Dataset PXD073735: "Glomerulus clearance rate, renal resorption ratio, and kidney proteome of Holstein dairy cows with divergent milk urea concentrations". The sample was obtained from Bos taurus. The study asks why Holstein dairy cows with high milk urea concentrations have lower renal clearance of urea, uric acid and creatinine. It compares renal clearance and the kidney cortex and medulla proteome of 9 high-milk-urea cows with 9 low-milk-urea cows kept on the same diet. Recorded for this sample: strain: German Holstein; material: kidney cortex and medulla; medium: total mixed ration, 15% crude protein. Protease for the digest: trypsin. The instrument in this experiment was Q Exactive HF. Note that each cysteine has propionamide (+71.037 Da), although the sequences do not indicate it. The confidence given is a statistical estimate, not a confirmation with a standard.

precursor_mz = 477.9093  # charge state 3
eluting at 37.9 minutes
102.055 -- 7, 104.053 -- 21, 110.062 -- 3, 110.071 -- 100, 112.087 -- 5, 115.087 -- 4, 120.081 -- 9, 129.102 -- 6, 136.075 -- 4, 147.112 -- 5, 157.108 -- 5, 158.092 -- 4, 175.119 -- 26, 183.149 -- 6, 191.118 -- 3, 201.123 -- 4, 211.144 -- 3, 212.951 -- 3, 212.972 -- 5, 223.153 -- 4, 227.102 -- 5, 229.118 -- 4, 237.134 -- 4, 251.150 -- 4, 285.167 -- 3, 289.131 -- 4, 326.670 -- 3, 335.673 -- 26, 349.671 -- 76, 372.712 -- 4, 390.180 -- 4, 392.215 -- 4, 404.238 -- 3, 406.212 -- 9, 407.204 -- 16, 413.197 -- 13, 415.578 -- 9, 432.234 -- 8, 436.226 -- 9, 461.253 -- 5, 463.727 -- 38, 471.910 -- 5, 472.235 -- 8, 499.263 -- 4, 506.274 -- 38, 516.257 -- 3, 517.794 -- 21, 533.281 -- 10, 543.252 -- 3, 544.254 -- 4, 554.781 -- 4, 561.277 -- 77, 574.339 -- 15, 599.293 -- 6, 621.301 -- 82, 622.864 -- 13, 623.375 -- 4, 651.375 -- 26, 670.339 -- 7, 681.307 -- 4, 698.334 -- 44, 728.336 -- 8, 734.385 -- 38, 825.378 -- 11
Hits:
#1 RQFEHLDVTMR (99%)
Elemental formula: C61H98N20O18S
Calculated monoisotopic mass: 1430.7089 Da
Error: -2.0 ppm
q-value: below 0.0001
Precursor neutral mass: 1430.706 Da
Peak labels:
y1	175.119
y3	407.204
y4	506.274
y5	621.301
y6	734.385
y7++	436.226
b2	285.167
b3	432.234
b4	561.277
b5	698.334
b5++	349.671
b6++	406.212
b7++	463.727
y1-H2O	157.108
y1-NH3	158.092
y2-NH3	289.131
y3-NH3	390.180
b4-NH3	544.254
b5-NH3	681.307
b9-H2O++	554.781
a3	404.238
a4	533.281
a5	670.339
prec-H2O+++	471.910
prec-NH3+++	472.235
int VT	201.123
int HL-CO	223.153
int LD	229.118
int HL	251.150
imm. E	102.055
imm. M	104.053
imm. H	110.071
imm. R-NH3	112.087
imm. F	120.081